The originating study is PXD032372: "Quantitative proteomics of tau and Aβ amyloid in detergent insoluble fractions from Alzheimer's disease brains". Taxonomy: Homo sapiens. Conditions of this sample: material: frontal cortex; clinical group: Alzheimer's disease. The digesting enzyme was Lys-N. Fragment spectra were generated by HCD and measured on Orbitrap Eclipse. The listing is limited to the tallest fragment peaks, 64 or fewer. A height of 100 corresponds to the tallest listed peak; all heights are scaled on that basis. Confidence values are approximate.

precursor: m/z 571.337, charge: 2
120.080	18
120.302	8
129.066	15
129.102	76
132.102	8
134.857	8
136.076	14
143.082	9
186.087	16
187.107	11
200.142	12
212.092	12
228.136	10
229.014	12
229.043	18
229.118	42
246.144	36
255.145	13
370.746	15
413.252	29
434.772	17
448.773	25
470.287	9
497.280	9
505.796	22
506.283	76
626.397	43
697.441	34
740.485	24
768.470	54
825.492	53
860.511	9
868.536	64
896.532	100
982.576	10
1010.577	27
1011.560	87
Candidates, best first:
#1 KRILDAAGANL (prob. 99%)
Calculated monoisotopic mass: 1140.6615 Da; Backbone bonds with an ion: 6 of 10; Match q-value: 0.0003; Source protein: Glyoxylate reductase/hydroxypyruvate reductase (GRHPR, Q9UBQ7); Residues: 65-75; Taxon: Homo sapiens; Residues whose order the peaks leave open: K1-D5
Explained peaks:
ion	m/z
y1	132.10
y2	246.14
b5	626.40
b6	697.44
b7	768.47
b8	825.49
b8++	413.25
b9	896.53
b9++	448.77
b10	1010.58
b10++	505.80
y2-H2O	228.14
y2-NH3	229.12
b10-NH3++	497.28
a9	868.54
a10	982.58
internal AG	129.07
internal AA	143.08
internal AN	186.09